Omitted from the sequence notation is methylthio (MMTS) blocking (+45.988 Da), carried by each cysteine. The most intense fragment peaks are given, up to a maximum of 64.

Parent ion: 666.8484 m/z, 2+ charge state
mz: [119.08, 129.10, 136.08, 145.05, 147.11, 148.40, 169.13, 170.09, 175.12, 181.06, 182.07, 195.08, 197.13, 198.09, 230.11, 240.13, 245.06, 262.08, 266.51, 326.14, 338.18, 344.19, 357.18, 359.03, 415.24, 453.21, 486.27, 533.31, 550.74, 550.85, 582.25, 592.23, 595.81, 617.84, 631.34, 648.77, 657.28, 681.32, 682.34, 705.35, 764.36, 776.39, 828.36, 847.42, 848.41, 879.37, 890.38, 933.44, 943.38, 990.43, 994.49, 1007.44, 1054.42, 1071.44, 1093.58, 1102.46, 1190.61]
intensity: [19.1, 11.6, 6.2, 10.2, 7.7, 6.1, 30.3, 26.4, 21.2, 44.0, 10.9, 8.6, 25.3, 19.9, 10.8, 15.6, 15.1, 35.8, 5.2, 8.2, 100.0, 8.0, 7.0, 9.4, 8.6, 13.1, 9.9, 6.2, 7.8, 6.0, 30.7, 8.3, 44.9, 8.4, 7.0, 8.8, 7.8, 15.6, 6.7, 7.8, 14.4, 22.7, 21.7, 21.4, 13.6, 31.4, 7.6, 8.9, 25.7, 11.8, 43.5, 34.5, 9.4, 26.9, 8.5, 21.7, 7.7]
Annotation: y1 +K = 147.11 | y4 +RTE = 533.31 | y6 +GD = 705.35 | y7 +A = 776.39 | y8 +A = 847.42 | y9 +F = 994.49 | y10 +V = 1093.58 | y11 +P = 1190.61 | y11²⁺ = 595.81 | y12²⁺ +A = 631.34 | b3 +AAP = 240.13 | b5 +VF = 486.27 | y1-H2O = 129.10 | internal-PVF = 344.19 | internal-APVF = 415.24
Best hit: AAPVFAAGDRTEK
Certainty: firm, 99%
Chemical formula: C58H93N17O19
Monoisotopic mass: 1331.6834 Da
Mass error: -0.8 ppm
Explained intensity: 23%
Bond coverage: 9 of 12
Neutral mass: 1331.682 Da

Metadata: The proteins were cleaved with trypsin. The peptide ions were fragmented by HCD; the mass spectrometer was Orbitrap Exploris 480.